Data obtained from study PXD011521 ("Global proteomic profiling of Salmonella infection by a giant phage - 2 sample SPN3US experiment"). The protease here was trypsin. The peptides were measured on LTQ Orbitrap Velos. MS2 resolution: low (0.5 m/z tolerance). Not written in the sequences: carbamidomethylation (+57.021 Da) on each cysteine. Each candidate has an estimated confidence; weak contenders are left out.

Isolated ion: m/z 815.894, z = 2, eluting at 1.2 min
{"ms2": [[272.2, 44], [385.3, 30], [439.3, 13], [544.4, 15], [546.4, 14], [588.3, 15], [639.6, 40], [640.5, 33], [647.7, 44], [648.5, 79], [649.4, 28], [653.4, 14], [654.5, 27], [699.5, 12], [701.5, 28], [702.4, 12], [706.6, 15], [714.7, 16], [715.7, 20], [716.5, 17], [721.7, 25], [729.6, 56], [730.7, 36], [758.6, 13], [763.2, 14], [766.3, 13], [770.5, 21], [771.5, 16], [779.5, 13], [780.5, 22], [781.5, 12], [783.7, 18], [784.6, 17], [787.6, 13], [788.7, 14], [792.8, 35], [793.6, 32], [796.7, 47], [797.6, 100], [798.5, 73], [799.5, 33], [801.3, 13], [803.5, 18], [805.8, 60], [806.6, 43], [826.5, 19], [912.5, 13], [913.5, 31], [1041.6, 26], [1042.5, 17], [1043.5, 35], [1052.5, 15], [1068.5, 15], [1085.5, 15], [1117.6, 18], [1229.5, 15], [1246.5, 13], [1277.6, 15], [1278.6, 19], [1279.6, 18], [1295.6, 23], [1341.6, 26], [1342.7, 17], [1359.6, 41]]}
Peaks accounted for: no ion series assigned
Peptide call: unidentified
Observed mass: 1629.773 Da